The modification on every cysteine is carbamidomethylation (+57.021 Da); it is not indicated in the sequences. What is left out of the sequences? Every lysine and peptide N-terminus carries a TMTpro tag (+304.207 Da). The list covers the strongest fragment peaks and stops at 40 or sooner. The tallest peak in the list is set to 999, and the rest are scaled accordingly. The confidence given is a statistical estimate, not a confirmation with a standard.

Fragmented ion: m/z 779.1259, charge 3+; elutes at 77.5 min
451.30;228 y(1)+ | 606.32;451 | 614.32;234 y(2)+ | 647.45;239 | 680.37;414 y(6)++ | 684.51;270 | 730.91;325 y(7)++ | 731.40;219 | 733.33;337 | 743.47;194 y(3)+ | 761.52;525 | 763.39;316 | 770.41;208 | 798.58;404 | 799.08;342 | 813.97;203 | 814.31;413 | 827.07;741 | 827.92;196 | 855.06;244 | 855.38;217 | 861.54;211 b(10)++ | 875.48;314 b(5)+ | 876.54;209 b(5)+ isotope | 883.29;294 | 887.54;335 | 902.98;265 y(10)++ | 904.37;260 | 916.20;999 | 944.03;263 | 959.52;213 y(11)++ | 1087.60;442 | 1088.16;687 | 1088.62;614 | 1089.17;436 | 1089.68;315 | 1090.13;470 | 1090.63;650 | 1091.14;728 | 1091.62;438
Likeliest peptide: ILNDDTALKEYK (fairly confident)
Mods: only the fixed ones
Molecular formula: C87[13C]21H178N18[15N]6O31
Precursor error: -2.5 ppm
Matched intensity: 18%
Backbone bonds with an ion: 7 of 11
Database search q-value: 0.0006

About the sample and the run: Derived from Macaca mulatta. Enzyme used for proteolysis: trypsin. What were the spectra measured on? Orbitrap Fusion. Fragment masses are of low resolution, good to about 0.5 m/z.